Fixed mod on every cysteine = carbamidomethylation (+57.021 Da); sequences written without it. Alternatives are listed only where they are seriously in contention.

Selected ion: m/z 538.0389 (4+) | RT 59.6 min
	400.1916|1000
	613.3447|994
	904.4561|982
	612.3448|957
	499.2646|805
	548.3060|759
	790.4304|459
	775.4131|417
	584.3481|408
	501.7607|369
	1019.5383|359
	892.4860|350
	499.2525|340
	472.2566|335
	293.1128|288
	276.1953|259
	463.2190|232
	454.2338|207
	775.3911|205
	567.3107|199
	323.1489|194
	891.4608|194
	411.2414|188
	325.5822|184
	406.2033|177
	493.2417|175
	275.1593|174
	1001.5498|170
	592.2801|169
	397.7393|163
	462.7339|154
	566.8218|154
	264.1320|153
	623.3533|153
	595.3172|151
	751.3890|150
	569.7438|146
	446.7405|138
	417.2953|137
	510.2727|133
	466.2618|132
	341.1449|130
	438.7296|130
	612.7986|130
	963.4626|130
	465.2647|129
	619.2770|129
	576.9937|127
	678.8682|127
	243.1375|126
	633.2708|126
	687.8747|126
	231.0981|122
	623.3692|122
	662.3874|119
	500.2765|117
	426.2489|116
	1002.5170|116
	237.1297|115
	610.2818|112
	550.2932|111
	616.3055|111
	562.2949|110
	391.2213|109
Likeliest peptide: RQDVIYELIQTEIHHVR
Probability: 50%
Not ruled out: RQDVIYELIQTELHHVR (confidence 50%)
I/L variants: identical fragment masses.
Precursor neutral mass: 2148.126 Da
Assignments (best match): 231.0981 [internal-TE] | 293.1128 [internal-YE] | 400.1916 [b3] | 411.2414 [y3] | 499.2646 [b4] | 500.2765 [b8-H2O²⁺] | 501.7607 [y8-NH3²⁺] | 510.2727 [y8²⁺] | 548.3060 [y4] | 566.8218 [y9²⁺] | 584.3481 [a5] | 595.3172 [b5-NH3] | 612.3448 [b5] | 623.3533 [y10²⁺] | 678.8682 [y11-H2O²⁺] | 687.8747 [y11²⁺] | 775.4131 [b6] | 790.4304 [y6] | 904.4561 [b7] | 1002.5170 [y8-NH3] | 1019.5383 [y8]

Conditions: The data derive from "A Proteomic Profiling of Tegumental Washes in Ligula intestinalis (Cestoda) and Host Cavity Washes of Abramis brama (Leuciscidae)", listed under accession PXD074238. Sample details: extract: PBS wash with protease inhibitors. Enzyme: trypsin. Instrument for these spectra: timsTOF Pro.